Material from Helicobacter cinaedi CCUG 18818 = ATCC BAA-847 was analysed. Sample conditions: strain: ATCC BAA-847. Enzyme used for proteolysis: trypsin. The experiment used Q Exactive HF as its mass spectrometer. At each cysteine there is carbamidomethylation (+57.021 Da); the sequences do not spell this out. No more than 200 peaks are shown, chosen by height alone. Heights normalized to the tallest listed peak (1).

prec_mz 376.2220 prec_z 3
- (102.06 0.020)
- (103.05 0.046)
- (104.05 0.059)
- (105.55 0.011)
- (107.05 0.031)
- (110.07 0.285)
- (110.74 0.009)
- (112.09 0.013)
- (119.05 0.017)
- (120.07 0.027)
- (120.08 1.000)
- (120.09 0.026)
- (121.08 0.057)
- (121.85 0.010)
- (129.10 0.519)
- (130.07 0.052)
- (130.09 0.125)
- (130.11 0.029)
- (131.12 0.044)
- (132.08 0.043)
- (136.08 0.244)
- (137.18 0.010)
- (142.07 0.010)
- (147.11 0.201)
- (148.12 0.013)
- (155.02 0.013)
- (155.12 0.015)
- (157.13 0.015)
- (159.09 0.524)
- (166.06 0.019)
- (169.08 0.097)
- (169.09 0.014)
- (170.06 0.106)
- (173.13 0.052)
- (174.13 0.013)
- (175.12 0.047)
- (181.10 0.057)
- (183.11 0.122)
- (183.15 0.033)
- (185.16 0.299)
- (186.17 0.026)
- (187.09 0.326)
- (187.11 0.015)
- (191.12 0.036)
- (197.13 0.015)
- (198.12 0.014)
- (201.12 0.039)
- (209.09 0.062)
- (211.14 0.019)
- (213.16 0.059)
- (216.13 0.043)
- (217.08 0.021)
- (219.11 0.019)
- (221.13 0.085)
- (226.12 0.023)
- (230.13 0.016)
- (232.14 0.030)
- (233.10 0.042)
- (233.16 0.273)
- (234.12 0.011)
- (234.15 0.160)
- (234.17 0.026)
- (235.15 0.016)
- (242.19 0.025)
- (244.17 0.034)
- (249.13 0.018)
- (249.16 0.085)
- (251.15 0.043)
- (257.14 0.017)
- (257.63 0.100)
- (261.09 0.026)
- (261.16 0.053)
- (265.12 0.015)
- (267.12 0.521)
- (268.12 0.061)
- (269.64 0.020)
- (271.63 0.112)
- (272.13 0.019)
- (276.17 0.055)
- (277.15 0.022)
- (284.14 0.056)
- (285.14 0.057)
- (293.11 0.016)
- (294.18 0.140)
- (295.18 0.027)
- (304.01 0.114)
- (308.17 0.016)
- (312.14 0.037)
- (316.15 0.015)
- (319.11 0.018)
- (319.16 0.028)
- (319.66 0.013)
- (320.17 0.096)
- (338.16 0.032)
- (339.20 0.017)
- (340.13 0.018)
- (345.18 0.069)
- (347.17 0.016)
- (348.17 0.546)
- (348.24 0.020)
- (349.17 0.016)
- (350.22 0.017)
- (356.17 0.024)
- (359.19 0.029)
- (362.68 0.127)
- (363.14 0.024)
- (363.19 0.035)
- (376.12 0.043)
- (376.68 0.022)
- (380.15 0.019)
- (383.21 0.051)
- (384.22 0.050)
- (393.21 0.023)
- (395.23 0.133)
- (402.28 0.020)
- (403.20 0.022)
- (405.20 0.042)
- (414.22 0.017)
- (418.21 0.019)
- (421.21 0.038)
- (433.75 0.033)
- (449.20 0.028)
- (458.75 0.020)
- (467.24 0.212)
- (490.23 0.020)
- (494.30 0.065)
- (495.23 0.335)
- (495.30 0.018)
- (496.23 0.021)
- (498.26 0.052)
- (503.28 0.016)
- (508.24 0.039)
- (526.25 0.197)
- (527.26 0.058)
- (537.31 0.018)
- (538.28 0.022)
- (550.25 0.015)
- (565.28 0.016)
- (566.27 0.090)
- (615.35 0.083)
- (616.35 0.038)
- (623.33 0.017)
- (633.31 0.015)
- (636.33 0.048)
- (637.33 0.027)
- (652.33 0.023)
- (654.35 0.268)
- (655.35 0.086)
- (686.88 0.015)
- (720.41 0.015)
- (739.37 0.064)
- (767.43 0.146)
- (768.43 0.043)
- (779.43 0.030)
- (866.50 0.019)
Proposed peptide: FIVIKYESK, high, 99%
Mass error: +0.7 ppm; Share of listed intensity explained: 35%; Bond coverage: 7 of 8; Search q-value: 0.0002; Taxon: Helicobacter cinaedi; Order not fixed by the main ion series: F1-I2
What each peak is:
- immonium E, 102.06
- immonium F, 120.08
- immonium F isotope, 121.08
- y1-H2O, 129.10
- y1-NH3, 130.09
- y1-H2O isotope, 130.11
- immonium Y, 136.08
- y1, 147.11
- y1 isotope, 148.12
- y2-H2O, 216.13
- a2, 233.16
- y2, 234.15
- a2 isotope, 234.17
- y2 isotope, 235.15
- b2, 261.16
- y5-NH3++, 319.16
- y5-NH3++ isotope, 319.66
- y3-H2O, 345.18
- y3, 363.19
- int. YES, 380.15
- int. KYE-H2O, 403.20
- int. KYE, 421.21
- y7++, 433.75
- y4-H2O, 508.24
- y4, 526.25
- y4 isotope, 527.26
- y5-H2O, 636.33
- y5, 654.35
- y5 isotope, 655.35
- y6, 767.43
- y6 isotope, 768.43
- y7, 866.50